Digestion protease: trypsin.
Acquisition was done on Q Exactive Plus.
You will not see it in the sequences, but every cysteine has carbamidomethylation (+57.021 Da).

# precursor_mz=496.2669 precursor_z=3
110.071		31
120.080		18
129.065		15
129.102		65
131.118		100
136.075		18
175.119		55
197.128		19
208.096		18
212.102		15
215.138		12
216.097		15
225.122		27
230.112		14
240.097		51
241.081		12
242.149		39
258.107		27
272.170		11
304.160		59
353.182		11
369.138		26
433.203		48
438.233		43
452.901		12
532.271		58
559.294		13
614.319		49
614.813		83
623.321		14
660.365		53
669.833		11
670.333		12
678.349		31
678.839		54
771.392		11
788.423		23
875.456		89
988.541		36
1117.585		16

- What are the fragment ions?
  875.456,y7
614.813,y10-17^2
304.160,y2
532.271,y4
175.119,y1
678.839,y11-17^2
660.365,y5
240.097,int. QE-18
614.319,y10-18^2
433.203,y3
438.233,y7^2
242.149,b2
988.541,y8
678.349,y11-18^2
225.122,b2-17
258.107,int. QE
788.423,y6
1117.585,y9
216.097,int. SQ
623.321,y10^2
230.112,int. QE-28
559.294,y9^2
771.392,y6-17
353.182,b3-17

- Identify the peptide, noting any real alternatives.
  LQQEISQKVEER
Certainty: confident, 99%

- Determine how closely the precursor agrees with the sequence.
  Calculated m/z: 496.2669; error: +0.1 ppm.

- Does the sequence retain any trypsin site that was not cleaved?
  1 found, after K8.